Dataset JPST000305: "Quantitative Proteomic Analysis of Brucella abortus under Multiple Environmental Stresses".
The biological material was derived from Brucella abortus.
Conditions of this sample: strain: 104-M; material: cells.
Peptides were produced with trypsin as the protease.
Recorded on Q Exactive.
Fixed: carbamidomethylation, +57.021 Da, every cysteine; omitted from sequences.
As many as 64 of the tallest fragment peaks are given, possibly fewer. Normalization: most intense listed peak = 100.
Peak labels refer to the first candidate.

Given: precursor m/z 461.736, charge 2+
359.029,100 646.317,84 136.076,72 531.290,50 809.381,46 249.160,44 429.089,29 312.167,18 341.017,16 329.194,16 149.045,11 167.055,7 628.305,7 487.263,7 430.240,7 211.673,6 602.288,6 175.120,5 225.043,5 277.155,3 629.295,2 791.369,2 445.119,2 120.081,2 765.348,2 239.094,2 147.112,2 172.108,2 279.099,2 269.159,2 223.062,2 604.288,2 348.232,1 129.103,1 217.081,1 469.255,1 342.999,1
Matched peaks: 175.120: y(1) +R | 329.194: y(3) +PG | 430.240: y(4) +T | 531.290: y(5) +T | 646.317: y(6) +D | 809.381: y(7) +Y | 277.155: b(2) +IY | 312.167: y(3)-NH3 | 628.305: y(6)-H2O | 629.295: y(6)-NH3 | 791.369: y(7)-H2O | 249.160: a(2) | 217.081: internal-DT | 279.099: internal-YD | 136.076: imm(Y)
Call: IYDTTPGR, 0.99
Mods: none; Molecular formula: C40H63N11O14; Theoretical neutral mass: 921.4556 Da; Backbone bonds with an ion: 6 of 7; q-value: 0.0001; Species: Brucella abortus